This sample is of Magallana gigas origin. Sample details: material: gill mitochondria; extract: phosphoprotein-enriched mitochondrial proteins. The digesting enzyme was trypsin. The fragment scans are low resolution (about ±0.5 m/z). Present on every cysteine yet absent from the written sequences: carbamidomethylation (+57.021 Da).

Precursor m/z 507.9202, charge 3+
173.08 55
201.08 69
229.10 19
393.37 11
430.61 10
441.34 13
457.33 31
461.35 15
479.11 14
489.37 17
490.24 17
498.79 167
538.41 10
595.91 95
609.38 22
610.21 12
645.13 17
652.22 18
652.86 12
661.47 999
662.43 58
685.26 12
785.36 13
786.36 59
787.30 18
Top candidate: SLMDKVEEEVQSK - strong
Calculated mass: 1520.7392 Da
Explained intensity: 73%
Bond coverage: 2 of 12
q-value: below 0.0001
Taxon: Magallana gigas
Precursor neutral mass: 1520.739 Da
Order taken from the database: S1-L2, D4-K13
Peak assignments:
- y10^2+, 595.91
- y11^2+, 661.47
- b2, 201.08
- b7-NH3, 786.36
- a2, 173.08
- b7-NH3 13C, 787.30